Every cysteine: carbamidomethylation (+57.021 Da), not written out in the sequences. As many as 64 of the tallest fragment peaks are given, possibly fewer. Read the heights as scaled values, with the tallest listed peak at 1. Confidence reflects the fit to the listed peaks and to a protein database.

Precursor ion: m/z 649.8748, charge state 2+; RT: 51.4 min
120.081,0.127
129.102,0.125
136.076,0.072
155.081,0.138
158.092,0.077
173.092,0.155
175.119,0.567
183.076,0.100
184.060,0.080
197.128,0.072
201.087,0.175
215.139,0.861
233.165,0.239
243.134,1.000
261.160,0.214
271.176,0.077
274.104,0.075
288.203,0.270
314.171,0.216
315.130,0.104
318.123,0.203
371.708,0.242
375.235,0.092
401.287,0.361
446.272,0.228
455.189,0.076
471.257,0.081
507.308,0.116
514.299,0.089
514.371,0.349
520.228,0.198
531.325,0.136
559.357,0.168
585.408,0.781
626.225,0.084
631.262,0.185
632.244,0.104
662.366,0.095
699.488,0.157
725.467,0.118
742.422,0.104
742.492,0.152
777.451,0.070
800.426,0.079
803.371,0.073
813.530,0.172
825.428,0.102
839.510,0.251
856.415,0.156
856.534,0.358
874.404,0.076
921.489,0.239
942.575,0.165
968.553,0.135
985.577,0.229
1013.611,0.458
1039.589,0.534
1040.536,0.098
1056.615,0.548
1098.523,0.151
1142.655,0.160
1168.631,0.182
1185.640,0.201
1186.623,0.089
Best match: IEAENR[Deamidated]ALILR
How sure: 99%
Modified residues: citrullination on R6 | Formula: C56H99N17O18 | Monoisotopic mass: 1297.7354 Da | Error: -0.3 ppm | Bonds covered: 9 of 10 | Protein match: Plectin (PLEC, Q15149) | Observed mass: 1297.735 Da | Residues whose order the peaks leave open: I1-E2
Peak labels:
158.092 y1-NH3
173.092 int(EA-CO)
175.119 y1
183.076 int(EA-H2O)
201.087 int(EA)
215.139 a2
243.134 b2
271.176 y2-NH3
288.203 y2
314.171 b3
315.130 int(AEN)
401.287 y3
514.371 y4
585.408 y5
725.467 y6-NH3
742.492 y6
839.510 y7-NH3
856.534 y7
968.553 y8-NH3
985.577 y8
1039.589 y9-NH3
1056.615 y9
1168.631 y10-NH3

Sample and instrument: Sample origin: Homo sapiens. The sample: clinical group: histologically normal; time: adult; material: spinal cord; extract: basic reversed-phase peptide fractionation; method: basic reversed-phase fractionation, LTQ Orbitrap Elite; fraction: 06. Digested with trypsin. Peptide fragmentation: HCD.